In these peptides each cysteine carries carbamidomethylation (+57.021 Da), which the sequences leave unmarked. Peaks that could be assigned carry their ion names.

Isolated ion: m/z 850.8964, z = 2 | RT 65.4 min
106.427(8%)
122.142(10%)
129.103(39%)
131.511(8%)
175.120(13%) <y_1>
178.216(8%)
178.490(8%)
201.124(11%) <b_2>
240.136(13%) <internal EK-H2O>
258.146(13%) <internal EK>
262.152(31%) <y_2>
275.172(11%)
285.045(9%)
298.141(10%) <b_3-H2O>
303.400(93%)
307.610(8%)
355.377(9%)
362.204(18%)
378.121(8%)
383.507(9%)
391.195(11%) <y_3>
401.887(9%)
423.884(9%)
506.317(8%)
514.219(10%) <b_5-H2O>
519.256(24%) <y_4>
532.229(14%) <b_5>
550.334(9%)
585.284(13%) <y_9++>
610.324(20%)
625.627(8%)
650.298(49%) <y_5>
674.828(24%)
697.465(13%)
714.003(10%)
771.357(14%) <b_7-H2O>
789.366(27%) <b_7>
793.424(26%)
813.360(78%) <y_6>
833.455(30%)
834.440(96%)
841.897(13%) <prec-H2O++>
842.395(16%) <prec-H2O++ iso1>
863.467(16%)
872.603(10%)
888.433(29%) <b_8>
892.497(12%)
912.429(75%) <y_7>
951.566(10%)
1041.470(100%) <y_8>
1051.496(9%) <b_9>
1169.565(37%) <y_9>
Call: LSDSEKEVYMQESR, secure
Formula: C70H113N19O28S
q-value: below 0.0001
Protein match: Mitochondrial transcription factor A, isoform B (TFAM, Q86BR8)
Protein positions: 223-236
Species: Drosophila melanogaster
Measured neutral mass: 1699.778 Da

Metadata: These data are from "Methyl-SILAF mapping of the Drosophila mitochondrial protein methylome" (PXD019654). Organism(s): Drosophila melanogaster. Peptides were produced with trypsin as the protease. Which fragmentation method? HCD.